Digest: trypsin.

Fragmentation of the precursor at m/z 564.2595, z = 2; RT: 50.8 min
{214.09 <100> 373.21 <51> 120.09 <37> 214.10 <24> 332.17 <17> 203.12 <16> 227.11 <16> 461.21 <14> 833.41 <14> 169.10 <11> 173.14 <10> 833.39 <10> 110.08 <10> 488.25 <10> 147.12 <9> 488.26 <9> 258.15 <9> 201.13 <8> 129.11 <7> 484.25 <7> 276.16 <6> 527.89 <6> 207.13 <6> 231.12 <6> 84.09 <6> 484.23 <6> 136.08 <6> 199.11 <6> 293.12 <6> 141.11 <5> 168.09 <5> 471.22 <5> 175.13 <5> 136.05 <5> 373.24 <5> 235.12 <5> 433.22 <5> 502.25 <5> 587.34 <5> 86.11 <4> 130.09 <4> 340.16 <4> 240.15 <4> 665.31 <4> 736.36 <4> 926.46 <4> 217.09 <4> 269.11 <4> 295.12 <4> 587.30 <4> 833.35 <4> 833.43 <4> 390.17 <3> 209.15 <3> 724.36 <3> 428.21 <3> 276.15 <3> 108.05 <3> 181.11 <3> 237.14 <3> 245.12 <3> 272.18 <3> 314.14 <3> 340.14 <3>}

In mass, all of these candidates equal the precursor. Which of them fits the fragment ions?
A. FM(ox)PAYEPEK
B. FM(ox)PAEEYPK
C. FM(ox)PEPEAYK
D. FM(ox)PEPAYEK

The peptide is FM(ox)PAYEPEK (A). The b and y ion matches total 6 for A, 4 for B, 3 for C and 3 for D.

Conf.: very strong
Labelled peaks: y2 (276.16) | y3 (373.21) | y4 (502.25) | y5 (665.31) | y6 (736.36) | y7 (833.41) | b2 (295.12) | y4-H2O (484.25)